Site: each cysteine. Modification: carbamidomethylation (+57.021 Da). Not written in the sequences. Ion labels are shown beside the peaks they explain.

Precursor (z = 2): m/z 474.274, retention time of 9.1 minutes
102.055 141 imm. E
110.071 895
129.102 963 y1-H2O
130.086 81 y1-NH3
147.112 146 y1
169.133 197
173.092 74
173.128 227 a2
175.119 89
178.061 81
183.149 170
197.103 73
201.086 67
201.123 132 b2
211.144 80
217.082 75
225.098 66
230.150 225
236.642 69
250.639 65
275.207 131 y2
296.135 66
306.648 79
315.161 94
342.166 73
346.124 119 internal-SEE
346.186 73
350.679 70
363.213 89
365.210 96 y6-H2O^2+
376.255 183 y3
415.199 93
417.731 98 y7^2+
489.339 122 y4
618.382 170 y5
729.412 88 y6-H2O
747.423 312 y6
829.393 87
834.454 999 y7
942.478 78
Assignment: ISEEITKK 99%
Modified residues: none
Molecular formula: C41H74N10O15
Intensity explained: 57%
Backbone bonds with an ion: 7 of 7
Protein: Titin (TTN, Q8WZ42)
Taxon: Homo sapiens
Measured neutral mass: 946.533 Da

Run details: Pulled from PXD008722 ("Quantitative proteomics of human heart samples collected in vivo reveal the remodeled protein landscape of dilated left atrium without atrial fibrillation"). Source species: Homo sapiens. Sample details: material: right atrium biopsy; clinical group: mitral valve regurgitation; fraction: 4. The digestion used trypsin. Tandem mass spectra were obtained on Q Exactive by means of HCD fragmentation.